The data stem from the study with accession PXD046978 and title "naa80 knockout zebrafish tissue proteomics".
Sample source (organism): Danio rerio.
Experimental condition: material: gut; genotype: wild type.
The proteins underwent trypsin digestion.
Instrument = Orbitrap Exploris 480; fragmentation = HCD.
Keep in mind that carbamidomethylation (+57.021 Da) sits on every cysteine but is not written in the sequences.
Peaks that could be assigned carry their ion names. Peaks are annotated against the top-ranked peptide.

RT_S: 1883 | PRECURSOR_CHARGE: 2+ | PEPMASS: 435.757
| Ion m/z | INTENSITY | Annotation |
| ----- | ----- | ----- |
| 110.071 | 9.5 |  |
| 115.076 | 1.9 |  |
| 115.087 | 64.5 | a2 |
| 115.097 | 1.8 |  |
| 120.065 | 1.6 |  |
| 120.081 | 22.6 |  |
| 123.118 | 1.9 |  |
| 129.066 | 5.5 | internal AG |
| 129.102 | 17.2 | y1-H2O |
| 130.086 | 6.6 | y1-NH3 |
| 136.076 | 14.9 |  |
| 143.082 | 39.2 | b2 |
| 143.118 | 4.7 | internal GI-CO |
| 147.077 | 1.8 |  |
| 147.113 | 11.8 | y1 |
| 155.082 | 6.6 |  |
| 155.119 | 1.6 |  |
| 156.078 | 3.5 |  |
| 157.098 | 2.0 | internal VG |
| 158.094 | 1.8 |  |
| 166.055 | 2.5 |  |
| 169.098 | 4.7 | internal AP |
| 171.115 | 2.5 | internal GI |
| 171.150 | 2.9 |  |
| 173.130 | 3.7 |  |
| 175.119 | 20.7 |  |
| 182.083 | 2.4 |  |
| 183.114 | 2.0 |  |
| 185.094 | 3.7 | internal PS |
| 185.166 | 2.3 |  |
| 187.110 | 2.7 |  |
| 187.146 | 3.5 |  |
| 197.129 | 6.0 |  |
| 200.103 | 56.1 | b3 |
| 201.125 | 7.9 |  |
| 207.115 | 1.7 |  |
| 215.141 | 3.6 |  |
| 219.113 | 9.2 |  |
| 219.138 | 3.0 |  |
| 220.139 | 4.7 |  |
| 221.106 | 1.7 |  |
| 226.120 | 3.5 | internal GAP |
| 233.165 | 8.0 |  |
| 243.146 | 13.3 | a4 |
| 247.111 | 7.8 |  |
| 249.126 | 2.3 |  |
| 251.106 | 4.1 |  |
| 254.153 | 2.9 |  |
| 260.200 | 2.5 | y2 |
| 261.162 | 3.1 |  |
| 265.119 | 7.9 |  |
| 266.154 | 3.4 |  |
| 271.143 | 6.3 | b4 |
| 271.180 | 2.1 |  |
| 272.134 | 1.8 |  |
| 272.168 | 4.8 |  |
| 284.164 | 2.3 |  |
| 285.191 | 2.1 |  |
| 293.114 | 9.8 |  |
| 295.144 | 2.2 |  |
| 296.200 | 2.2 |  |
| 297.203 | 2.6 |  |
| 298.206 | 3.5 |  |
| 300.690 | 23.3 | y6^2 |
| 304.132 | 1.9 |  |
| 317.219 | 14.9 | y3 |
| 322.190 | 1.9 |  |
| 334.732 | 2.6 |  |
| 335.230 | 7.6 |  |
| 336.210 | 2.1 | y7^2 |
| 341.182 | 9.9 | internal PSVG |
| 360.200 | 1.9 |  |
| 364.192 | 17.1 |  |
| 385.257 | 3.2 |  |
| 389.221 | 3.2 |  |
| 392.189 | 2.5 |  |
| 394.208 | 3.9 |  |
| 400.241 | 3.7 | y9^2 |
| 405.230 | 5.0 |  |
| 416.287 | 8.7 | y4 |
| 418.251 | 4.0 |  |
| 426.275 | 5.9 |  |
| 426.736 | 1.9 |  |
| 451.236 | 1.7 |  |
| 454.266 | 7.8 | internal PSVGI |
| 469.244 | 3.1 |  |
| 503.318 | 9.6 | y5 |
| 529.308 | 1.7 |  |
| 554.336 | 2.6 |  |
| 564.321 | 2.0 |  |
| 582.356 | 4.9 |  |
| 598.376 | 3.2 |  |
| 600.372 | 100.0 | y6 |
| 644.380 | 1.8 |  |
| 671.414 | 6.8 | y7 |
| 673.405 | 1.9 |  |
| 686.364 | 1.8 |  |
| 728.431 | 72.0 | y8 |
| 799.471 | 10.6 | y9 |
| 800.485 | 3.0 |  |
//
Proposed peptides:
1) AAGAPSVGIK	99%
Modifications: none
Elemental formula: C38H67N11O12
Calculated mass: 869.4971 Da
Share of listed intensity explained: 62%
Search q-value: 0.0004
Neutral mass: 869.499 Da
Peptide ends: one end was not made by the enzyme
Residues the ladder does not order: none